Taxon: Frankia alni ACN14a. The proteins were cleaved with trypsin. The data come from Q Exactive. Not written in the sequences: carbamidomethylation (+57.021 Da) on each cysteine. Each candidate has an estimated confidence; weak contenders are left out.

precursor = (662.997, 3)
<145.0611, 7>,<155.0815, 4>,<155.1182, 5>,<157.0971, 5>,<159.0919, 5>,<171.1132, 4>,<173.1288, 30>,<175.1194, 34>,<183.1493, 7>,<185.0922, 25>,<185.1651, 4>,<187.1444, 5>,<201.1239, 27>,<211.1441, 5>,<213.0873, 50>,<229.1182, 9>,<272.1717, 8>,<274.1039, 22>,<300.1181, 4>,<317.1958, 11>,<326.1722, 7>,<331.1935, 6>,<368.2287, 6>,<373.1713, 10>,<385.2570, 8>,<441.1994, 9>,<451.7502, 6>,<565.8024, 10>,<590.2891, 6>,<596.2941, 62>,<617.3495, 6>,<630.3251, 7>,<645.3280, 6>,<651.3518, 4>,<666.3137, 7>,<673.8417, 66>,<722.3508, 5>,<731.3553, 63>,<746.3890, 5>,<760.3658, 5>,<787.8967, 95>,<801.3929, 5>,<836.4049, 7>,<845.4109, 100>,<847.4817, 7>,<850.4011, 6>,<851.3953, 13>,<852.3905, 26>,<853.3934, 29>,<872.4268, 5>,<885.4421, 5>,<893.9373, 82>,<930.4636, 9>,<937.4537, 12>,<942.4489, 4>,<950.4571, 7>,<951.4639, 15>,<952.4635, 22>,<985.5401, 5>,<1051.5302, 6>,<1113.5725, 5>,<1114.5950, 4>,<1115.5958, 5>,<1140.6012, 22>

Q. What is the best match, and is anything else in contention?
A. LSPDLDSEVERETMPLR
Conf.: 0.99

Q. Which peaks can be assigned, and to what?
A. [(157.0971, "internal SP-CO"), (173.1288, "a_2"), (175.1194, "y_1"), (183.1493, "internal PL-CO"), (185.0922, "internal SP"), (201.1239, "b_2"), (211.1441, "internal PL"), (213.0873, "internal PD"), (229.1182, "internal DL"), (300.1181, "internal SPD"), (326.1722, "internal PDL"), (368.2287, "y_3-NH3"), (385.2570, "y_3"), (441.1994, "internal PDLD"), (451.7502, "y_7²⁺"), (565.8024, "y_9²⁺"), (596.2941, "y_15³⁺"), (617.3495, "y_5"), (630.3251, "y_10²⁺"), (673.8417, "y_11²⁺"), (722.3508, "y_12-H2O²⁺"), (731.3553, "y_12²⁺"), (746.3890, "y_6"), (787.8967, "y_13²⁺"), (836.4049, "y_14-H2O²⁺"), (845.4109, "y_14²⁺"), (850.4011, "b_15²⁺"), (893.9373, "y_15²⁺"), (937.4537, "y_16²⁺"), (1113.5725, "y_9-NH3")]